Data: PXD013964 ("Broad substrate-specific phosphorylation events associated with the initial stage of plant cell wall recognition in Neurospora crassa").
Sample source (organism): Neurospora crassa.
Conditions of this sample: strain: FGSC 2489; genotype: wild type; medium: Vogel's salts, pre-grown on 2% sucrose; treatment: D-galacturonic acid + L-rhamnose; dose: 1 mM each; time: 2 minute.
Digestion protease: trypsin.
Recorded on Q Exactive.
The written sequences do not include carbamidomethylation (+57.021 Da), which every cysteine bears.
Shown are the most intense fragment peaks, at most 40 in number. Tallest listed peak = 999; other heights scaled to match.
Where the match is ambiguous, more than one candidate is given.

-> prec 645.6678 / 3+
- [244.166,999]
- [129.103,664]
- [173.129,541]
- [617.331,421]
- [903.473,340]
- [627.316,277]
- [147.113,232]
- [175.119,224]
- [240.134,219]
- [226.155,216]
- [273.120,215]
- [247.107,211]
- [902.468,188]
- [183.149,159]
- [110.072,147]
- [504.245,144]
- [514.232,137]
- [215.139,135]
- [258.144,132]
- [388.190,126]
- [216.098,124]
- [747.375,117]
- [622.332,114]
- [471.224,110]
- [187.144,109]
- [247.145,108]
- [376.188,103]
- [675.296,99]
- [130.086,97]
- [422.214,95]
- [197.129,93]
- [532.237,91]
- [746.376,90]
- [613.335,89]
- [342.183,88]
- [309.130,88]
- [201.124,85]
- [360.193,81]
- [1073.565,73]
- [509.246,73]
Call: SIGNHLKPLNSVNDSDPK (confidence 90%)
Mods: none
Elemental formula: C82H135N25O29
Neutral mass: 1933.982 Da
Order not shown by the fragments: S1-I2, N4-H5, K7-V12, N13-D16
Peak labels:
110.07	immonium H
129.10	y1-H2O
130.09	y1-NH3
147.11	y1
173.13	a2
201.12	b2
226.16	y2-H2O
240.13	b3-H2O
244.17	y2
258.14	b3
309.13	int. GNH
422.21	int. IGNH
509.25	b5
622.33	b6
675.30	y6